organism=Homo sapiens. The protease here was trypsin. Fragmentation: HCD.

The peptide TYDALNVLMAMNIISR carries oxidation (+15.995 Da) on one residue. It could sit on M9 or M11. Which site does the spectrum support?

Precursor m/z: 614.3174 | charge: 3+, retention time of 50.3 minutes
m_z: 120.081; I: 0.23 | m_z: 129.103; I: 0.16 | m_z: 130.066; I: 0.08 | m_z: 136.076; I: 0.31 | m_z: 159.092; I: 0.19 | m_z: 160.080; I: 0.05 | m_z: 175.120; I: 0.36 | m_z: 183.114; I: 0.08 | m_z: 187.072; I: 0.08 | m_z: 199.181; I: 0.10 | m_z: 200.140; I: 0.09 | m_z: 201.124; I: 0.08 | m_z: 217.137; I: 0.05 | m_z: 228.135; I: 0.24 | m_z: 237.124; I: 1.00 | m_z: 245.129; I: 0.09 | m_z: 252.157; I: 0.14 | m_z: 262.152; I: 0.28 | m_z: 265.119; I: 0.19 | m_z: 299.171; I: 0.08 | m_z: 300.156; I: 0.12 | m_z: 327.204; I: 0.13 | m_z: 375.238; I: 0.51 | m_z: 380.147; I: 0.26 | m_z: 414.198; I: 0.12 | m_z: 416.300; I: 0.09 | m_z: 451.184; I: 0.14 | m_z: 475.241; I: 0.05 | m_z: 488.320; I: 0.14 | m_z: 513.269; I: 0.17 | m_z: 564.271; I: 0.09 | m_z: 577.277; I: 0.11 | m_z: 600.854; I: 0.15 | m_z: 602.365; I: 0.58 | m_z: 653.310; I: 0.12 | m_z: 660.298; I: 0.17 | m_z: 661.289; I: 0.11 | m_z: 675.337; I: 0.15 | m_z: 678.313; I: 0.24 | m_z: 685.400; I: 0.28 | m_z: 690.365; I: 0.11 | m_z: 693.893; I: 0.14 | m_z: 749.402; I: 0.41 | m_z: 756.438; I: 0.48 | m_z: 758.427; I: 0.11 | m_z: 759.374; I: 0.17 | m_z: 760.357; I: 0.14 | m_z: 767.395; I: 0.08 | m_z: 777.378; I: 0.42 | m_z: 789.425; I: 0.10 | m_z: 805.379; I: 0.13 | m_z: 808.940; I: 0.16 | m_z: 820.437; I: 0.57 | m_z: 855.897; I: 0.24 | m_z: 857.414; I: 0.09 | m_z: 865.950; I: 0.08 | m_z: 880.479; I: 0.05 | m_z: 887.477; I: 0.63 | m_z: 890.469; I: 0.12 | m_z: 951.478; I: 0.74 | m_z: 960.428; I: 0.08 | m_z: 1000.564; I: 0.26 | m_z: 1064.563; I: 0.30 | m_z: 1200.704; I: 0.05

y6 at 749.402 and y7 at 820.437 can be explained by M11 but not by M9. TYDALNVLMAM(+15.99)NIISR, with M11 as the site.

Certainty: confident
Matched peaks: {"y1": 175.120, "y2": 262.152, "y3": 375.238, "y4": 488.320, "y5": 602.365, "y6": 749.402, "y7": 820.437, "y8": 951.478, "y9": 1064.563, "b2": 265.119, "b3": 380.147, "b4": 451.184, "b5": 564.271, "b6": 678.313, "b7": 777.378, "b8": 890.469, "y2-NH3": 245.129, "y6-CH4SO": 685.400, "y7-CH4SO": 756.438, "y8-CH4SO": 887.477, "y9-CH4SO": 1000.564, "b6-H2O": 660.298, "b6-NH3": 661.289, "b7-H2O": 759.374, "b7-NH3": 760.357, "a2": 237.124, "internal IS-H2O": 183.114, "internal DA": 187.072, "internal LN-CO": 200.140, "internal IS": 201.124, "internal LN": 228.135, "internal ALN": 299.171, "internal DAL": 300.156, "internal LNV": 327.204, "internal DALN": 414.198, "imm Y": 136.076}